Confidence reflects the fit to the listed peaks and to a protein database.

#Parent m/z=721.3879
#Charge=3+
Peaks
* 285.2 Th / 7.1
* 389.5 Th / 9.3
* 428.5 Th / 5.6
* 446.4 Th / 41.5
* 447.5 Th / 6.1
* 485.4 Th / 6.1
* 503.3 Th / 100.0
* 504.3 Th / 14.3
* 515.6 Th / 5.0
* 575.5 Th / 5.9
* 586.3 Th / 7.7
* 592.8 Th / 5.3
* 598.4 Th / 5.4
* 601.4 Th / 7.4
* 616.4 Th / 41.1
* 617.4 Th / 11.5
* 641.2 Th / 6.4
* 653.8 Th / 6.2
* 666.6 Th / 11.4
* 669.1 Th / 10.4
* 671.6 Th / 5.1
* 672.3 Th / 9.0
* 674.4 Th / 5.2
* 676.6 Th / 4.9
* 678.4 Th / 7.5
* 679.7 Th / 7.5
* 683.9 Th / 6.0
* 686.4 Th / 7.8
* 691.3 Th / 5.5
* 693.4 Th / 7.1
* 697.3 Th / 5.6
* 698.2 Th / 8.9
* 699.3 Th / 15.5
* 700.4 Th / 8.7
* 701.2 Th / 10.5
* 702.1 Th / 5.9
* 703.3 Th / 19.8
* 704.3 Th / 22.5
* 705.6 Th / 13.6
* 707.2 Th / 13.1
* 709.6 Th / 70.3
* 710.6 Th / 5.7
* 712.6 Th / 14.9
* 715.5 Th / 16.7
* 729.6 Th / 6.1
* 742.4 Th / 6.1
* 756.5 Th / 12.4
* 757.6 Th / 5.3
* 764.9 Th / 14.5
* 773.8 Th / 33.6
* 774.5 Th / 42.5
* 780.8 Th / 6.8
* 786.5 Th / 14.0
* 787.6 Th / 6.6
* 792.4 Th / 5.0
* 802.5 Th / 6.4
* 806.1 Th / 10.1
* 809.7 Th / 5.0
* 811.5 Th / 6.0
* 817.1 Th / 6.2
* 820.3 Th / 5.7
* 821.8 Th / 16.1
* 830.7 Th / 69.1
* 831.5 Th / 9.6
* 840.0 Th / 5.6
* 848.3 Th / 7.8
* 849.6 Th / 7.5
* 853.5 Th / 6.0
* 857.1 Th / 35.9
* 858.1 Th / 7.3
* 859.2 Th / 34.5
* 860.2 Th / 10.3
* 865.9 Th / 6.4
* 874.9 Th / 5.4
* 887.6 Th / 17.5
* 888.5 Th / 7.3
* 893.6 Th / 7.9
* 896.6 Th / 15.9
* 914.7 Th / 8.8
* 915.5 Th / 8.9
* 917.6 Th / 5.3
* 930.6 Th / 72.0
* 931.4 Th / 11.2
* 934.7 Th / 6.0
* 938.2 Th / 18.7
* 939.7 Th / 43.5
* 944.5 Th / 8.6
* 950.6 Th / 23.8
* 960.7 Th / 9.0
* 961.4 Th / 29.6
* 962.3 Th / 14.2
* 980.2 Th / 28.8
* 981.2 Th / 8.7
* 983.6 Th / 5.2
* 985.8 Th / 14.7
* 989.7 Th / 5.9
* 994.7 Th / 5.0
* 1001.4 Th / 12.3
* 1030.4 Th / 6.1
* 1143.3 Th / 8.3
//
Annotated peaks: y4+ = 446.4 | y5+ +G = 503.3 | y6+ +L = 616.4 | y8+ +AV = 786.5 | y9+ +Q = 914.7 | y10+ +S = 1001.4 | y12++ +SI = 601.4 | y18++ = 939.7 | b3+ +ANV = 285.2 | b8+ = 848.3 | b9+ +I = 961.4 | b15++ = 773.8 | b16++ +L = 830.7 | b17++ +G = 859.2 | b18++ +G = 887.6 | b19++ +T = 938.2 | y6-H2O+ = 598.4 | y9-H2O+ = 896.6 | y17-H2O++ = 857.1 | b9-NH3+ = 944.5 | b15-H2O++ = 764.9 | b20-H2O++ = 985.8 | y4+ isotope = 447.5 | y5+ isotope = 504.3 | y6+ isotope = 617.4 | y8+ isotope = 787.6 | b9+ isotope = 962.3
Potential peptides:
#1 ANVFTDAEISISQAVLGGTIR - 99%
Chemical formula: C94H156N26O32; Theoretical neutral mass: 2161.1379 Da; Error: +1.8 ppm; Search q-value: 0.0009; Neutral mass: 2161.142 Da; Residues the ladder does not order: A1-V3, F4-E8, S10-I11, A14-V15, I20-R21

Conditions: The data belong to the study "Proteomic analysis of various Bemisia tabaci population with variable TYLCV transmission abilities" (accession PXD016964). Organism of origin: Bemisia tabaci. Recorded for this sample: material: whole adult insects; medium: cotton seedlings. Digest: trypsin. Instrument for these spectra: LTQ Orbitrap Velos. Fragment m/z values are accurate only to about 0.5.